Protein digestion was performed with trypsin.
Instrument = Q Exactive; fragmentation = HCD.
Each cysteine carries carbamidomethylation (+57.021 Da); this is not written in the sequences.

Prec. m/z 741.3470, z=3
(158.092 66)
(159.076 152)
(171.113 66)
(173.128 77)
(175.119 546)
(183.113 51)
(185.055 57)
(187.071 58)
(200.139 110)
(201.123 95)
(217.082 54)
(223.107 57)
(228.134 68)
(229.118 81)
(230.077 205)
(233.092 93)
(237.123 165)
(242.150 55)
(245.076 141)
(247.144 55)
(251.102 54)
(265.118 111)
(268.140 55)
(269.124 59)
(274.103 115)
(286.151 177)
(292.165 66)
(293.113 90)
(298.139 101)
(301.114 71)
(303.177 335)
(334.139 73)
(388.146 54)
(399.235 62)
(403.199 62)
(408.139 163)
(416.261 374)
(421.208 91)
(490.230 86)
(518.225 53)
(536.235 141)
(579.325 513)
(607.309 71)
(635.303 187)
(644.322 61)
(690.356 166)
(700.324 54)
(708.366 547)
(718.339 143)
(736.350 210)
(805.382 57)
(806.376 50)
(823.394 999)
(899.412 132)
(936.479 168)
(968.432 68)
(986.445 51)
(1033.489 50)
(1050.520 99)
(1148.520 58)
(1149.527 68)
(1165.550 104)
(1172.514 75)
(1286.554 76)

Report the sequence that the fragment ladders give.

With m/z 741.3470 and charge 3+, the precursor has a neutral mass of 2221.019 Da.

y ladder as read from the C-terminus, with water plus a proton (19.018) as the base:
y1 175.119: +156.101 = R
y2 303.177: +128.058 = Q
y3 416.261: +113.084 = L/I
y4 579.325: +163.064 = Y
y5 708.366: +129.041 = E
y6 823.394: +115.028 = D
y7 936.479: +113.085 = L/I
y8 1050.520: +114.041 = N
y9 1165.550: +115.030 = D
Last y ion to MH+: 1056.48 = an open gap

Stepping through the b ions from the N-terminus, beginning from a proton (1.007):
b2 292.165: +291.158 = maybe K + Y; order not shown
b3 421.208: +129.043 = E
b4 536.235: +115.027 = D
b5 635.303: +99.068 = V
b6 736.350: +101.047 = T
b7 899.412: +163.062 = Y
b8 986.445: +87.033 = S
b ion 1172.514: +186.069 = maybe W, or A + D, or E + G; order not shown
b ion 1286.554: +114.040 = N

Joining the ladders at b 986.445 and y 1165.550: 71.04 = A

Partial sequence: [291.158]EDVTYSADNLDEYLQR. Read L as L or I.

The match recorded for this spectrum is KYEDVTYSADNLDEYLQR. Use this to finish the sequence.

291.158: KY, 291.158 by calculation
The whole peptide comes to 2221.018 Da, against 2221.019 measured.

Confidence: firm, 99%
Peak identities: y1-NH3 158.092 | int. SA 159.076 | int. VT-CO 173.128 | y1 175.119 | int. VT-H2O 183.113 | int. AD 187.071 | int. NL-CO 200.139 | int. VT 201.123 | int. ED-CO 217.082 | int. YS-CO 223.107 | int. NL 228.134 | int. LD 229.118 | int. DN 230.077 | int. YS-H2O 233.092 | int. TY-CO 237.123 | int. LQ 242.150 | int. ED 245.076 | int. YS 251.102 | int. TY 265.118 | int. SAD 274.103 | y2-NH3 286.151 | b2 292.165 | int. YE 293.113 | int. ADN 301.114 | y2 303.177 | int. SADN 388.146 | y3-NH3 399.235 | b3-H2O 403.199 | int. YED 408.139 | y3 416.261 | b3 421.208 | b4-H2O 518.225 | b4 536.235 | y4 579.325 | a5 607.309 | b5 635.303 | y5-H2O 690.356 | b12²⁺ 700.324 | y5 708.366 | b6-H2O 718.339 | b6 736.350 | y6-H2O 805.382 | y6 823.394 | b7 899.412 | y7 936.479 | b8-H2O 968.432 | b8 986.445 | y8-NH3 1033.489 | y8 1050.520 | y9-NH3 1148.520 | y9-NH3+i 1149.527 | y9 1165.550 | b10 1172.514 | b11 1286.554